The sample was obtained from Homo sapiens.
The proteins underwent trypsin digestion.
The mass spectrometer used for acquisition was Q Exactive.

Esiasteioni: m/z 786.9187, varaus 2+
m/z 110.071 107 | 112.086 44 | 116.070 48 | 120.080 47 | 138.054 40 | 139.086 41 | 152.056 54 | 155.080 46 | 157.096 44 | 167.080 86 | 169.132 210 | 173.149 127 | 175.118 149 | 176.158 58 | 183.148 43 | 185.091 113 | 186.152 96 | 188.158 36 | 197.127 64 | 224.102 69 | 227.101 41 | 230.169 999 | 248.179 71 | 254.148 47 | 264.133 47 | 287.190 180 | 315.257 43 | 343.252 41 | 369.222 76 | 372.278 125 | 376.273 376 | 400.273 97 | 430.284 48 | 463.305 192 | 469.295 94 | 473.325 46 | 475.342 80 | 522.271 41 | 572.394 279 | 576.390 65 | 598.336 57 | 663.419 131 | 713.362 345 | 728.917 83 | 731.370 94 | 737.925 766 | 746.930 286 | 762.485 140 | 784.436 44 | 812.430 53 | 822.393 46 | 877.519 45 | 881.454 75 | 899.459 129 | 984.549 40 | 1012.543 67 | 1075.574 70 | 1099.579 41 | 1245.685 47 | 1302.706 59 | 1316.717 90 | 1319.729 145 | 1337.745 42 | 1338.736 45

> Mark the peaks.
{"tag ion": 230.169, "parent-H3PO4^2": 737.925, "y1": 376.273, "b5-H3PO4": 713.362, "y2": 463.305, "b1": 287.190, "y5": 762.485, "y4": 663.419, "b7-H3PO4": 899.459, "a2": 372.278, "b2": 400.273, "b3-H3PO4": 469.295, "y8-H3PO4": 1075.574, "b8-H3PO4": 1012.543, "y3": 576.390, "b4-H3PO4": 598.336, "b6-H3PO4": 812.430, "y6": 877.519, "b9-H3PO4": 1099.579}

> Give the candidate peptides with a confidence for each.
1. (+229.16)-GLS(+79.97)EDVSISK(+229.16) (near certain)